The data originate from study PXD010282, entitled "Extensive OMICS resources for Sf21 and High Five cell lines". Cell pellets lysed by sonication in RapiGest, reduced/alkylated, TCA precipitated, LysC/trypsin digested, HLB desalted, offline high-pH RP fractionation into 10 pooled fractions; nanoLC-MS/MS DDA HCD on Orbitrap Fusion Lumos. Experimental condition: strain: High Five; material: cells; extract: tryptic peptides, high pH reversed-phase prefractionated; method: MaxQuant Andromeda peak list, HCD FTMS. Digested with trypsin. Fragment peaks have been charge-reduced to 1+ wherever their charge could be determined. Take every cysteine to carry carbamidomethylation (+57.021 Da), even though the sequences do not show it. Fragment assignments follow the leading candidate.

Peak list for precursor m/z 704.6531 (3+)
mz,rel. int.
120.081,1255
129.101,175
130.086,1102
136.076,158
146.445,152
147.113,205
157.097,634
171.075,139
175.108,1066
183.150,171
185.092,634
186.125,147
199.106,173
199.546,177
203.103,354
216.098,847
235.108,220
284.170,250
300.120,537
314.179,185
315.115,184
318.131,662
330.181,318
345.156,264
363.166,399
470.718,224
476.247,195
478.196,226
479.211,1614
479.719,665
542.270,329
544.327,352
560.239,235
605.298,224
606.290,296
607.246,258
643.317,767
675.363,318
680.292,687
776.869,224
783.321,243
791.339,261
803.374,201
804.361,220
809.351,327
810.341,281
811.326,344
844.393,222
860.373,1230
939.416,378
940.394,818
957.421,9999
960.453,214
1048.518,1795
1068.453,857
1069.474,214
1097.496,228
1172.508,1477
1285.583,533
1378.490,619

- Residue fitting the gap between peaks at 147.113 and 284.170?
  That is a gap of 137.057, so it matches histidine (H) (residue mass 137.059).

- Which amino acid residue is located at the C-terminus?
  K, lysine.

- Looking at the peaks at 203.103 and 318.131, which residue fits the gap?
  Delta = 115.028; match: aspartate (D) (residue mass 115.027).

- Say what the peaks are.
  y1 +K at 147.113, y2 +H at 284.170, y5 +SGN at 542.270, y6 +T at 643.317, y8 +GC at 860.373, y9 +P at 957.421, y9^2 at 479.211, y11 +SQ at 1172.508, y12 +L at 1285.583, b2 +TT at 203.103, b3 +D at 318.131, b6 +FNT at 680.292, y1-H2O at 129.101, y1-NH3 at 130.086, y9-H2O at 939.416, y9-NH3 at 940.394, y10-NH3 at 1068.453, b2-H2O at 185.092, b3-H2O at 300.120, b7-H2O at 809.351, b7-NH3 at 810.341, a2 at 175.108, int(NT) at 216.098, int(FNT-H2O) at 345.156, int(FNT) at 363.166, int(NTFL) at 476.247, int(TDFN) at 478.196, immonium F at 120.081

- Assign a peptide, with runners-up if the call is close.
  TTDFNTFLSQPGCTSGNHK, secure, 99%

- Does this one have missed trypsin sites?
  No, none.

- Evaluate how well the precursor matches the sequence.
  theoretical_mz=704.6532; error=-0.2 ppm.